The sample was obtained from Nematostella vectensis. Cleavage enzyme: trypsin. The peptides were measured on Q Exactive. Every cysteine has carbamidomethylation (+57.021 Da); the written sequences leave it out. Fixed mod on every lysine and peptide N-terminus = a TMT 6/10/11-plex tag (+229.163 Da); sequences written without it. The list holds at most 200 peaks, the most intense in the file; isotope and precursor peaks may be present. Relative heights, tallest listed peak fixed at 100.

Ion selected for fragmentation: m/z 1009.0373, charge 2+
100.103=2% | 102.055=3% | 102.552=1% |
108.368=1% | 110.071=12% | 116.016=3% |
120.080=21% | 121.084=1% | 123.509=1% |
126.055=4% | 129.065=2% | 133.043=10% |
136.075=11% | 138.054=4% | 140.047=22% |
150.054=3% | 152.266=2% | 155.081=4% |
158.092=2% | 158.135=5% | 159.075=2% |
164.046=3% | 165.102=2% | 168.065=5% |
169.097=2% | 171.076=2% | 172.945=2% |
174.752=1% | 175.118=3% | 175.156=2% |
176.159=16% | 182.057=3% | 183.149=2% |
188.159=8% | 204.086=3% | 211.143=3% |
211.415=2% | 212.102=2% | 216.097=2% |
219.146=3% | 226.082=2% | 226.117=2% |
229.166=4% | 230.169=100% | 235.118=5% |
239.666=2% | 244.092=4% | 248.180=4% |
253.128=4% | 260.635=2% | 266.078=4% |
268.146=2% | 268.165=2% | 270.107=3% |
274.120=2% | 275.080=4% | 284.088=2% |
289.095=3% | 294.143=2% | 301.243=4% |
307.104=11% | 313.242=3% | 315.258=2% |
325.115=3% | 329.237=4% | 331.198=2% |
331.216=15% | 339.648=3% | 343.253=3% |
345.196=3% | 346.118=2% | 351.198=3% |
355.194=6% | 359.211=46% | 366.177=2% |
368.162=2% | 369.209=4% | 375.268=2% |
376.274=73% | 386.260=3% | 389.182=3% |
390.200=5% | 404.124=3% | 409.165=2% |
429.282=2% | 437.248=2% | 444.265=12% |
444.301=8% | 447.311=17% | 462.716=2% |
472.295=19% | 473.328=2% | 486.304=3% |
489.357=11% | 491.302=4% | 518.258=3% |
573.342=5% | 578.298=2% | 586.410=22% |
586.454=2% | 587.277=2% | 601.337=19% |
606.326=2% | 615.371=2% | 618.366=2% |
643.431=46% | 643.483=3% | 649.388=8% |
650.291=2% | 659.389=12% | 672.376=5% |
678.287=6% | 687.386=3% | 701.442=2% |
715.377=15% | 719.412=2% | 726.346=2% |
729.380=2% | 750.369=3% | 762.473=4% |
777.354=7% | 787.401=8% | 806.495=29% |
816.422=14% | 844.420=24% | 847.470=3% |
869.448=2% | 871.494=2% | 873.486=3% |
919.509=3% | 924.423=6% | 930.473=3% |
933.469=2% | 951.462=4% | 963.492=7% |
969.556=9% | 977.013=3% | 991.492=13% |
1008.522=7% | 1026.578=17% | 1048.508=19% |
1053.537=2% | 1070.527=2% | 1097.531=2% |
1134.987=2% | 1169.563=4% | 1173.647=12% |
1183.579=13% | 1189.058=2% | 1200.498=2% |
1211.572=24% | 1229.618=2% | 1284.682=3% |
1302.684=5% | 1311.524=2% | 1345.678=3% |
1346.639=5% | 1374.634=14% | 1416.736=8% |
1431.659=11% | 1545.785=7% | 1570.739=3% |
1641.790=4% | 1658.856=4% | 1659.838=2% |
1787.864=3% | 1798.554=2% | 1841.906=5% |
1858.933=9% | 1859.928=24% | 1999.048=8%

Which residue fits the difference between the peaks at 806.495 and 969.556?
The gap comes to 163.061. The residue that fits is tyrosine (Y), residue mass 163.063.

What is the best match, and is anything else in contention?
EIENEFGYYGPLK
Est. probability: 99%
Could also be: nothing close

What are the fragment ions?
376.274 = y1, 489.357 = y2, 586.410 = y3, 643.431 = y4, 806.495 = y5, 969.556 = y6, 1026.578 = y7, 1173.647 = y8, 1302.684 = y9, 1416.736 = y10, 1545.785 = y11, 1658.856 = y12, 359.211 = b1, 472.295 = b2, 601.337 = b3, 715.377 = b4, 844.420 = b5, 991.492 = b6, 1048.508 = b7, 1211.572 = b8, 1374.634 = b9, 1431.659 = b10, 1641.790 = b12, 1284.682 = y9-18, 331.216 = a1, 444.301 = a2, 573.342 = a3, 687.386 = a4, 816.422 = a5, 963.492 = a6, 1183.579 = a8, 1346.639 = a9, 155.081 = internal GP, 183.149 = internal PL-28, 211.143 = internal PL, 216.097 = internal EN-28, 226.082 = internal EN-18, 244.092 = internal EN, 268.165 = internal GPL, 368.162 = internal FGY, 102.055 = imm. E, 120.080 = imm. F, 136.075 = imm. Y, 230.169 = intact tag, 121.084 = imm. F iso1